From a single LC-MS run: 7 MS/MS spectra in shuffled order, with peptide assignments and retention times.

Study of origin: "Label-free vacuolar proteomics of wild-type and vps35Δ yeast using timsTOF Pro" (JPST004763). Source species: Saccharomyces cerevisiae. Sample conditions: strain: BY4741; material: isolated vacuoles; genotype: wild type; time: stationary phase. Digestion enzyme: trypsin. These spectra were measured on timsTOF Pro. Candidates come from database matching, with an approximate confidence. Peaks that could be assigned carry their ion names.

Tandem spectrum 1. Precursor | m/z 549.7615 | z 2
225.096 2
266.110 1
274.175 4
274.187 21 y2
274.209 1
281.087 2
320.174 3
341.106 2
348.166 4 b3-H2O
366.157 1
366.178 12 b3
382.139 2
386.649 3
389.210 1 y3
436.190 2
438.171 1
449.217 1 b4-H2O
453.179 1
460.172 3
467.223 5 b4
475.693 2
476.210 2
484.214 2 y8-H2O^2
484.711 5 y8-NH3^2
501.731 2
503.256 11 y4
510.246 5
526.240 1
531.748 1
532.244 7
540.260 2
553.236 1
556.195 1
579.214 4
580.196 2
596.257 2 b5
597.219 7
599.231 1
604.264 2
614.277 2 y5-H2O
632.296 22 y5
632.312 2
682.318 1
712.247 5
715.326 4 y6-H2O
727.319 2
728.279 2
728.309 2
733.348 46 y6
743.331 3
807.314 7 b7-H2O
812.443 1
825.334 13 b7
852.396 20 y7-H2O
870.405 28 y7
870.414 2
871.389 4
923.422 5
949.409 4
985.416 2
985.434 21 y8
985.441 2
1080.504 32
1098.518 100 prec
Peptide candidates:
* LDHTENDVR [0.99]
Recorded at 6.4 min

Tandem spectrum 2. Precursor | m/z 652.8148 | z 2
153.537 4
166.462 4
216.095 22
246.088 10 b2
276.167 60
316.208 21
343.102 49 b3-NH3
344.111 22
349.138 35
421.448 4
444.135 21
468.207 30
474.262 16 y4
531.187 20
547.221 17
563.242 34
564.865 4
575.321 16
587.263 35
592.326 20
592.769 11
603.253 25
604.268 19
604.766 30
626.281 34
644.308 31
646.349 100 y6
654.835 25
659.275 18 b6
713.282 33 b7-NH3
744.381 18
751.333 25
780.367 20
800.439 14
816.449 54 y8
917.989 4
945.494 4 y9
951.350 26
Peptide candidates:
* NMNEGLATNVNK [0.99]
Recorded at 10.2 min

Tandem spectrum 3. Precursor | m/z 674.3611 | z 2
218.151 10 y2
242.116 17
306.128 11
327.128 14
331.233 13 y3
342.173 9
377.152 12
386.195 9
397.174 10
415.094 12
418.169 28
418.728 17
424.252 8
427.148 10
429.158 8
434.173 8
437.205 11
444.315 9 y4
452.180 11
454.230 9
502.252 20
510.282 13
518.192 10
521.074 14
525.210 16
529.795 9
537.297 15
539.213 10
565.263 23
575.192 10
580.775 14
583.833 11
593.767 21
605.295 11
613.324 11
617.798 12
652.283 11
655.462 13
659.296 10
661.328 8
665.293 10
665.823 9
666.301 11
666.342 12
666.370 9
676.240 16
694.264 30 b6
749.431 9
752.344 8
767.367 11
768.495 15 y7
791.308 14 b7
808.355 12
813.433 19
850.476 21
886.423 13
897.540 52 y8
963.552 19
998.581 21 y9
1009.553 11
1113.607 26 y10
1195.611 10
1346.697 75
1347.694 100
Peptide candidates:
* YADTENPLLLAK [0.99]
Recorded at 17.6 min

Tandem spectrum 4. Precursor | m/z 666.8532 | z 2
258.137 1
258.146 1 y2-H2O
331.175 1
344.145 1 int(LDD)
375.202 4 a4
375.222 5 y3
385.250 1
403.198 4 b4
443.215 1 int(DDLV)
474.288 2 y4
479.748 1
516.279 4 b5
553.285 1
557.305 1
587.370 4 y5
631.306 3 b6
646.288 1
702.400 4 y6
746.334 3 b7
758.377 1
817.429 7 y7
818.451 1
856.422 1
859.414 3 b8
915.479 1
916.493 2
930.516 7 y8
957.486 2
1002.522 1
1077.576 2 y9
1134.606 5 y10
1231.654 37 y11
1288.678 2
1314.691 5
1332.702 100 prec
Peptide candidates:
* TPGFLDDLVVEK [0.99]
Recorded at 21.1 min

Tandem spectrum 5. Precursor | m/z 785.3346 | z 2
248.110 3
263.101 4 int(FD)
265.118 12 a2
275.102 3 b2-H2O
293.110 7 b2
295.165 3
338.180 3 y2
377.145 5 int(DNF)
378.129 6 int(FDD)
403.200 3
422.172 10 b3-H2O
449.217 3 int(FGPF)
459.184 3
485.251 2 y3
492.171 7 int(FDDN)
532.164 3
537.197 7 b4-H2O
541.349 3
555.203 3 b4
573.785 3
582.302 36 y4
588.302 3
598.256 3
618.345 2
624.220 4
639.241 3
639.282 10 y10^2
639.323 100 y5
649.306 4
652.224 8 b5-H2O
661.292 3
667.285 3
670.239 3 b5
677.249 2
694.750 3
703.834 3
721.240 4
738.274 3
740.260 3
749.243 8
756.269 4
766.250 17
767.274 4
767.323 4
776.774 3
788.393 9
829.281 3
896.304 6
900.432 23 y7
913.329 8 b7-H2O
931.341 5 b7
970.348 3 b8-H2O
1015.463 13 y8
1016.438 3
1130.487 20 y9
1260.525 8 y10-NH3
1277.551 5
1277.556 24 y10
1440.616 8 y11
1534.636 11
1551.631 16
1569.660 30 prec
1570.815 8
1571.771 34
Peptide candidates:
* EYFDDNFGPFYR [0.99]
Recorded at 20.4 min

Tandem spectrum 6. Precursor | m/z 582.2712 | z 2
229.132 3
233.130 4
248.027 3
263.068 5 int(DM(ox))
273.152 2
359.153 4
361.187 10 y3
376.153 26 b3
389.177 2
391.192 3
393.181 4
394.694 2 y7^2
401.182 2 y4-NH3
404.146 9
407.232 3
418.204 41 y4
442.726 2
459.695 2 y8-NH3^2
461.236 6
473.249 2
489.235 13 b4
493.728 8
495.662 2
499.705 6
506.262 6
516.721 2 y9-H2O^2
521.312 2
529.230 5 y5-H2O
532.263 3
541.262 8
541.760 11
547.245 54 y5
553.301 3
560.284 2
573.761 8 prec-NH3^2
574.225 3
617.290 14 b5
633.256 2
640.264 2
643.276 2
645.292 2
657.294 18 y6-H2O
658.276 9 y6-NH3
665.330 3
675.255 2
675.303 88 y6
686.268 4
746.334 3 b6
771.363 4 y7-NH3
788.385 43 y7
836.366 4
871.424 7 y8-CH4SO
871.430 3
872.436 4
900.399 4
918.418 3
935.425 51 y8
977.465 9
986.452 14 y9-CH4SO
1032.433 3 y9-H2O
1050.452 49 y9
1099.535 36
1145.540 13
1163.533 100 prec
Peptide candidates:
* IDM(ox)LQEGGER [0.99]
Recorded at 8.4 min

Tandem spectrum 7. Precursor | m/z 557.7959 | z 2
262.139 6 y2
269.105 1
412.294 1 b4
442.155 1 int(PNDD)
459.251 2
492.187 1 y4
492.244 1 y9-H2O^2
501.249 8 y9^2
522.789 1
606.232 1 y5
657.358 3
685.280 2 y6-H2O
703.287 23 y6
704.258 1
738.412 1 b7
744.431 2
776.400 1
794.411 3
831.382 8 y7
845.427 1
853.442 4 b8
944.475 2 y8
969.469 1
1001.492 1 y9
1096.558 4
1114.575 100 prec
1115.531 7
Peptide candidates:
* IGLKPNDDDK [0.90]
Recorded at 8.3 min